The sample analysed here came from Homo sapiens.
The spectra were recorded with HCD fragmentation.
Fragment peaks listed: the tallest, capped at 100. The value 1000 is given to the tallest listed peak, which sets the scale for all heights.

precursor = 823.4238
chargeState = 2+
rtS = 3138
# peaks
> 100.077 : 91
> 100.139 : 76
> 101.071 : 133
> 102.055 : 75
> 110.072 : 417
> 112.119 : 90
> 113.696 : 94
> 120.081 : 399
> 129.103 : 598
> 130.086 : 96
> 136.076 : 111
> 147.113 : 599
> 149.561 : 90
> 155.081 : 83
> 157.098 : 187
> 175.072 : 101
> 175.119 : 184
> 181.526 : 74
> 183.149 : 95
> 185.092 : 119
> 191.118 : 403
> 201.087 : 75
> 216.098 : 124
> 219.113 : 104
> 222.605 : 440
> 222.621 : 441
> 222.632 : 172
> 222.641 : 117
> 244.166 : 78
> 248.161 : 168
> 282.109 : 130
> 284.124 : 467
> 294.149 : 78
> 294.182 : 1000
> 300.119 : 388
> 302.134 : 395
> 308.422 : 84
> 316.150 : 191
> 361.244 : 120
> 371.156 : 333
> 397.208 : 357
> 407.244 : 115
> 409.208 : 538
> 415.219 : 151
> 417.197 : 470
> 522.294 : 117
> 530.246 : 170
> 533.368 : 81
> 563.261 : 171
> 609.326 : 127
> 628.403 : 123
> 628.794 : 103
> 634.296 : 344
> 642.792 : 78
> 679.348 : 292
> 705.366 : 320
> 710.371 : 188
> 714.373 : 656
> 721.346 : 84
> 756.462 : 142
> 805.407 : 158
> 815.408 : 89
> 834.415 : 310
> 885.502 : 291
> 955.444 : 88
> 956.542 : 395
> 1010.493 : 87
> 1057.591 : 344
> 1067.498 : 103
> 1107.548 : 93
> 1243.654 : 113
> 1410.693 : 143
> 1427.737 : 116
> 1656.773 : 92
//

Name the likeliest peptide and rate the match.
AFPSDATAEQGPILTK
P(correct): 0.99

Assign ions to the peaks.
714.373,y14++
147.113,y1
129.103,y1-H2O
284.124,internal-TAE-H2O
191.118,a2
120.081,Imm-F
302.134,internal-TAE
956.542,y9
300.119,internal-PSD
1057.591,y10
371.156,internal-PSDA
705.366,y14-H2O++
885.502,y8
248.161,y2
756.462,y7
101.071,Imm-Q
282.109,internal-PSD-H2O
628.403,y6
361.244,y3
1427.737,y14
1243.654,y12
219.113,b2
130.086,y1-NH3
102.055,Imm-E

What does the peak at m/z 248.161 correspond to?
m/z 248.161 is assigned as y2, that is, the last 2 residues (TK), charge 1+.